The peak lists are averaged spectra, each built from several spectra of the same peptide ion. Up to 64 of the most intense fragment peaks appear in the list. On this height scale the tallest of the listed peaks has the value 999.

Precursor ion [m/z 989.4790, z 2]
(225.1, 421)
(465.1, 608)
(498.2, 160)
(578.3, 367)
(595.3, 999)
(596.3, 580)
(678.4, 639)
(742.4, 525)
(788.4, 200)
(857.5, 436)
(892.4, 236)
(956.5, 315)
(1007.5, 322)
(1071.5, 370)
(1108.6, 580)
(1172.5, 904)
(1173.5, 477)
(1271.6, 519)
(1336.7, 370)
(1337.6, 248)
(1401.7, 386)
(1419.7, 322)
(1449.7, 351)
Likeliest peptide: SM(+15.99)TEIEVTDVDM(+15.99)PPLIR - almost certain
Mods: oxidation on M2 and oxidation on M12 | Monoisotopic mass: 1976.9435 Da | Explained intensity: 57% | Cleavages seen: 10 of 16 | Stretches of unproven order: S1-E4, P14-R17
Fragment assignments: 465.1: b4 | 498.2: y4 | 578.3: b5 | 595.3: y5 | 742.4: y6 | 788.4: b7-H2O | 857.5: y7 | 956.5: y8 | 1071.5: y9 | 1172.5: y10 | 1173.5: y10 iso1 | 1271.6: y11

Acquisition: Species sampled: Zea mays. The experiment used HCD for fragmentation. The fragment scans are low resolution (about ±0.5 m/z).